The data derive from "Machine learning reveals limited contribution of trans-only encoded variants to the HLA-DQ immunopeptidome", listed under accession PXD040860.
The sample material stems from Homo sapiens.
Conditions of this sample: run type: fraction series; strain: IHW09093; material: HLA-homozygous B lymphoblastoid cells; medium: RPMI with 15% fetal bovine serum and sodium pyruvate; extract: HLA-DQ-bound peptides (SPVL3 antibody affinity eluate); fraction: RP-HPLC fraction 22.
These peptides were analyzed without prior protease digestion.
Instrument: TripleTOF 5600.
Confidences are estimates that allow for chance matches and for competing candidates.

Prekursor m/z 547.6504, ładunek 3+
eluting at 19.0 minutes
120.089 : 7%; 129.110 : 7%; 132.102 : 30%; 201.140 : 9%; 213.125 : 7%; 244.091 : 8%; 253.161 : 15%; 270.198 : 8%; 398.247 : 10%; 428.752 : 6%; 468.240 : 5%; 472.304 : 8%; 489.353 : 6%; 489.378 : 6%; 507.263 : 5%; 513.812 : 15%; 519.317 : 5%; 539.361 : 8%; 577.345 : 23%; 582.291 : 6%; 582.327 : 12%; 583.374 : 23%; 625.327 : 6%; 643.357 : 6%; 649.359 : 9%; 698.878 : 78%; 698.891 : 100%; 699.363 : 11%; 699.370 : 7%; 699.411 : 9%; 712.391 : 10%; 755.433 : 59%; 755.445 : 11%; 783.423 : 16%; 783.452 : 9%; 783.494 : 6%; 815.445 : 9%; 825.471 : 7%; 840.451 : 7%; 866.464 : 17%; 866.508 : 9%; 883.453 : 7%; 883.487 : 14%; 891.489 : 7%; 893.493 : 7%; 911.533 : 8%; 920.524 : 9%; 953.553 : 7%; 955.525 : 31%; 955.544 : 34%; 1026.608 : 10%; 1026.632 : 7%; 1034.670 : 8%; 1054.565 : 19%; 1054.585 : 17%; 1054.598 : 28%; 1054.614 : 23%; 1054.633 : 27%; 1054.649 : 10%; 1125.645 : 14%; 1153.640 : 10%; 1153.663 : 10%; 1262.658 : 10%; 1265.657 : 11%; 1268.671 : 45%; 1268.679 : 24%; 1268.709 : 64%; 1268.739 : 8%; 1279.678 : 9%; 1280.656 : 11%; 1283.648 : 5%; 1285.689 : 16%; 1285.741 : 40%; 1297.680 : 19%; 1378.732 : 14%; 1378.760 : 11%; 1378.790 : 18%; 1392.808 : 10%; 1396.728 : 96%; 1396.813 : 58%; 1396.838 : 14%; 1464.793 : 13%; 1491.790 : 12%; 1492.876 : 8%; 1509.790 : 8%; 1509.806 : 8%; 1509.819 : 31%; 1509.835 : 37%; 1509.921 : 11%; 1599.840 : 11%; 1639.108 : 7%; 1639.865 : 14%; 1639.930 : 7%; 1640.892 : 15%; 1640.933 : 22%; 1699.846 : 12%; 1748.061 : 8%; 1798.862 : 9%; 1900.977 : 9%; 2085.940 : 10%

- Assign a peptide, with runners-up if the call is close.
  IRQGKEATAVVDQIL - 99%

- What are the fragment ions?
  129.110	Imm-R
132.102	y1
253.161	b2-NH3
270.198	b2
398.247	b3
577.345	b11^2+
583.374	b5
698.878	b13^2+
699.370	b13^2+ isotope
712.391	b6
755.433	b14^2+
755.445	a7
783.452	b7
840.451	y8-H2O
866.464	b8-H2O
911.533	y9-H2O
955.525	b9
1026.608	a10
1054.598	b10
1153.663	b11
1268.709	b12
1378.732	b13-H2O
1396.728	b13
1491.790	b14-H2O
1509.835	b14
1640.933	precursor